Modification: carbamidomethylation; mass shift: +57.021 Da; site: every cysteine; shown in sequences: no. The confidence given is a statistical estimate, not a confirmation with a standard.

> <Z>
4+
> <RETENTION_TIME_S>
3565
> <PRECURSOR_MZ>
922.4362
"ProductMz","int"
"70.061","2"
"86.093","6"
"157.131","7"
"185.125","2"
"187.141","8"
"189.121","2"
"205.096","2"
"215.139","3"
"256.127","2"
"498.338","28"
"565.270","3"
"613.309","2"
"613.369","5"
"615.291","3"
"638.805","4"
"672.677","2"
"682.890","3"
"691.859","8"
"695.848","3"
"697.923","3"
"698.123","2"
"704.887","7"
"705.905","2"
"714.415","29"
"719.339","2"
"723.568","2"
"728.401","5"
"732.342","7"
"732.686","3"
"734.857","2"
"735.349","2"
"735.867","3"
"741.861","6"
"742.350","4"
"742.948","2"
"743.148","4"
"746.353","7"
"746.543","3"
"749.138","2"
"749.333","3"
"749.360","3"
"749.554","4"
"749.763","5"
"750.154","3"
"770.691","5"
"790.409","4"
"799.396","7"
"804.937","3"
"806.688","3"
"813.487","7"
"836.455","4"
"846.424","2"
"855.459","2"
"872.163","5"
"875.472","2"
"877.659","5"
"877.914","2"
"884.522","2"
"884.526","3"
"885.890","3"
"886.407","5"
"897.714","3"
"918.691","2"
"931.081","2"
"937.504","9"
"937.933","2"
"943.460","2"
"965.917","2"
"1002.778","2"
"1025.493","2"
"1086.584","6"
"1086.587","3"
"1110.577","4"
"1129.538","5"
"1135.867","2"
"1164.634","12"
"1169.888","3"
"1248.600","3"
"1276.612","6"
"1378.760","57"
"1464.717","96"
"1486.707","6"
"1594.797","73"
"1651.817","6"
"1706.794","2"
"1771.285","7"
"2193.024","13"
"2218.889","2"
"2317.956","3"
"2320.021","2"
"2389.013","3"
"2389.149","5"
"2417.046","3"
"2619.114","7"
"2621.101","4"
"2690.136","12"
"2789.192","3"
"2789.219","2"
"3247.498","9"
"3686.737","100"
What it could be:
- ALPGTPNLMHNEDSDEHDEKGDVVSDAVTDPLIR | 90%
Error: -0.2 ppm; Cleavages seen: 8 of 33; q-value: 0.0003; Measured neutral mass: 3685.716 Da; Order not shown by the fragments: A1-P3, G4-T5, P6-V24, S25-D26, P31-R34
Fragment assignments: a2 = 157.13; y4 = 498.34; y5 = 613.37; y13-NH3^2 = 691.86; y6 = 714.42; y7 = 813.49; y8 = 884.52; y10 = 1086.58; b11-NH3 = 1129.54; y31^3 = 1135.87; y20-NH3 = 2193.02; y29 = 3247.50; parent = 3686.74

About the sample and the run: The sample derives from Cuniculiplasma divulgatum. Sample details: strain: S5 (JCM 30642T); material: cells; medium: modified DSMZ medium 88. The enzyme used for digestion was trypsin.